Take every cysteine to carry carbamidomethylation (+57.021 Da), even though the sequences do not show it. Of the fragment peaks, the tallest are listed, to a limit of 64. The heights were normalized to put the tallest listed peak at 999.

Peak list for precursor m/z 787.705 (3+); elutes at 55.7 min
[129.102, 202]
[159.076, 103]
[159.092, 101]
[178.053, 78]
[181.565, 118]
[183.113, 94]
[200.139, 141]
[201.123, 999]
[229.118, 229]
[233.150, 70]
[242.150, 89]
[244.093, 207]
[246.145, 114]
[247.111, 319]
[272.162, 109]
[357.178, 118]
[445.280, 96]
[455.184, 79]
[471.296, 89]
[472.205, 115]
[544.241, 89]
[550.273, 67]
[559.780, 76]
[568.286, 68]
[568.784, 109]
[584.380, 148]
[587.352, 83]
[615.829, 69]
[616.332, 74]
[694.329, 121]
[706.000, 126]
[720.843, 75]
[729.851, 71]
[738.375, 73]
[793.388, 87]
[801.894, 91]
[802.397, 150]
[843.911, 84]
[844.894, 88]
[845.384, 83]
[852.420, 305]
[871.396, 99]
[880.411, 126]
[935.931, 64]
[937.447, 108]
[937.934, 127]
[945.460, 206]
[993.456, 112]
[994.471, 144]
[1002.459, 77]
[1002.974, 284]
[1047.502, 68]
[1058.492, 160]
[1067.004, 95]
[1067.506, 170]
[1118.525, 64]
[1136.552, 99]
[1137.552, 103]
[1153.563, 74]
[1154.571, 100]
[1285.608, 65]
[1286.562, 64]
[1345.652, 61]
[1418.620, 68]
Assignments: y2 (246.15) | y4 (445.28) | y6 (587.35) | y11^2 (615.83) | y14^2 (801.89) | y15^2 (852.42) | y16^2 (945.46) | y17^2 (1002.97) | y18^2 (1067.00) | b2 (229.12) | b3 (357.18) | b4 (472.21) | b18^2 (1058.49) | y14-NH3^2 (793.39) | y15-NH3^2 (843.91) | y17-NH3^2 (994.47) | b4-NH3 (455.18) | a2 (201.12) | internal AK (200.14) | internal LQ (242.15) | internal QD (244.09) | immonium W (159.09) | y11^2 isotope (616.33) | y14^2 isotope (802.40) | y18^2 isotope (1067.51)
First choice: DLQDWTQEDERDKDAAKANL (prob. 0.99)
Modifications: none
Formula: C98H153N29O39
Monoisotopic mass: 2360.0880 Da
Intensity explained: 53%
Bonds covered: 9 of 19
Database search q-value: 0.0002
From protein: Succinate--CoA ligase [ADP-forming] subunit beta, mitochondrial (SUCLA2, Q9P2R7)
Protein positions: 290-309
Taxon: Homo sapiens
Observed mass: 2360.093 Da
Order not shown by the fragments: D1-L2, Q7-D9, E10-D14, K17-A18, N19-L20

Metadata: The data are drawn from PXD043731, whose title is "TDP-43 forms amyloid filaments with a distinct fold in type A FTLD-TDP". This sample is of Homo sapiens origin. Proteolysis was carried out with chymotrypsin. The instrument was Orbitrap Eclipse, and the fragmentation method was HCD.